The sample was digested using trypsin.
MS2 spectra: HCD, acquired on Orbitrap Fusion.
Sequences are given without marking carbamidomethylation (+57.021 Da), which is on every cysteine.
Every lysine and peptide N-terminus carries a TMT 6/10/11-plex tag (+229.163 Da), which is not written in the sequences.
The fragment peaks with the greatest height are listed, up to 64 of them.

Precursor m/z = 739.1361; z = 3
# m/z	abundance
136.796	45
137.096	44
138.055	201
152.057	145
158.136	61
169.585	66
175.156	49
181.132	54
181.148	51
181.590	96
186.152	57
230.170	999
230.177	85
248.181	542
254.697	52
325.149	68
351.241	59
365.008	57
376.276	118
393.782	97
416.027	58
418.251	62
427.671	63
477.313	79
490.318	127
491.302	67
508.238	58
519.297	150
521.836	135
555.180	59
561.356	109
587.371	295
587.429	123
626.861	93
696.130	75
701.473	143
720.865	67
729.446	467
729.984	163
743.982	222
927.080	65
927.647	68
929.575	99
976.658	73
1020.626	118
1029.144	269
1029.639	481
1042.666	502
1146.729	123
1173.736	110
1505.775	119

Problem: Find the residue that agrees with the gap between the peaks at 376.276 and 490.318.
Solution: Gap of 114.042 observed, consistent with residue mass 114.043 for asparagine (N).

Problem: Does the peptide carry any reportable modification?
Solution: No, there is none to report.

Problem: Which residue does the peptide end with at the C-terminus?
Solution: That is lysine (K).

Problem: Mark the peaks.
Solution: intact tag = 230.170, b2^2+ = 351.241, y1 = 376.276, y2 = 490.318, b5^2+ = 521.836, y3 = 561.356, y7^2+ = 587.371, b1 = 587.429, b2 = 701.473, y5 = 729.446, b7^2+ = 743.982, b4 = 927.647, b5 = 1042.666, y7 = 1173.736

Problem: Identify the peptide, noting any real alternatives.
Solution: KNILDSKPAANK
Estimated confidence: secure, 99%
Close rivals: -

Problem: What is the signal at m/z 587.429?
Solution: The annotation at m/z 587.429 is b1, which stands for the first residue (K), charge 1+.

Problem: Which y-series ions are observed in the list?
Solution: y1, y2, y3, y5 and y7.

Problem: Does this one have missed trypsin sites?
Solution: Number missed: 1, directly after K1.

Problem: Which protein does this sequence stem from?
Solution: Coronin (Coro1c, A6J220), residues 407 to 418.